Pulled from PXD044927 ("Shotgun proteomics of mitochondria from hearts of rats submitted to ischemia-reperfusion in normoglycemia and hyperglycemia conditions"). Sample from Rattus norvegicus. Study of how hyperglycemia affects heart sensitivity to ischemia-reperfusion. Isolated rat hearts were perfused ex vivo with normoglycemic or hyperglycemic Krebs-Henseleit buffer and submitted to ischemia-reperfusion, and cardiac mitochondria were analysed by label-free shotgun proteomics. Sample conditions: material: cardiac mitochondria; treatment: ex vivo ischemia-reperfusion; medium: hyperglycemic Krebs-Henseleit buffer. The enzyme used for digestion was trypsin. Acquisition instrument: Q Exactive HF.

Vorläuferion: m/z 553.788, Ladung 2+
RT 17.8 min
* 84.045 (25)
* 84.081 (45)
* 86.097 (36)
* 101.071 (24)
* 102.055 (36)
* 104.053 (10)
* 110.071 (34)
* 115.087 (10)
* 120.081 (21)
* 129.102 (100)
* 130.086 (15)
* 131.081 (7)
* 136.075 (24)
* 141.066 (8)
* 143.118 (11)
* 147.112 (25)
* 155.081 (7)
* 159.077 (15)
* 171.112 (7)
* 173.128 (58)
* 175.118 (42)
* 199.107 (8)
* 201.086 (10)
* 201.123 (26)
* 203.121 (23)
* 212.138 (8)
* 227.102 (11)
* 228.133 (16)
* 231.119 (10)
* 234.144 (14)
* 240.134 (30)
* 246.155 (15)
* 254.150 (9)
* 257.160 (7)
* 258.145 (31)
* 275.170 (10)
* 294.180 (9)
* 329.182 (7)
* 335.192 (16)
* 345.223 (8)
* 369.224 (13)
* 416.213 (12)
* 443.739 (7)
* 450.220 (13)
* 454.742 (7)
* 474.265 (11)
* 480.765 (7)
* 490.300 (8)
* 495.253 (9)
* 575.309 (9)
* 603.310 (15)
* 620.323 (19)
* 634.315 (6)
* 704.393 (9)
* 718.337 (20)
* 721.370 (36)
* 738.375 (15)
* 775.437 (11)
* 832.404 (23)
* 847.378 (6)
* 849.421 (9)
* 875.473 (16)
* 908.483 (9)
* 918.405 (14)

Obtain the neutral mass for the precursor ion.
1105.561 Da, the result of (m/z minus 1.00728) times 2.

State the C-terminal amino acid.
Residue: lysine (K).

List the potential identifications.
GTVQTGLDTSK
Chance of being right: 99%
Competing matches: -

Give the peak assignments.
immonium Q-NH3 = 84.05, immonium K-NH3 = 84.08, immonium L/I = 86.10, immonium Q = 101.07, y1-H2O = 129.10, y1-NH3 = 130.09, a2 = 131.08, b2-H2O = 141.07, y1 = 147.11, b2 = 159.08, y2 = 234.14, b3-H2O = 240.13, b3 = 258.15, internal-TVQ = 329.18, y3 = 335.19, y8-H2O++ = 416.21, y4 = 450.22, y6 = 620.32, y7 = 721.37, y8-NH3 = 832.40, y8 = 849.42

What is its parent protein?
Perilipin 4 (Plin4, M0R7S5), residues 179 to 189; it is shared, with other genes numbering 1.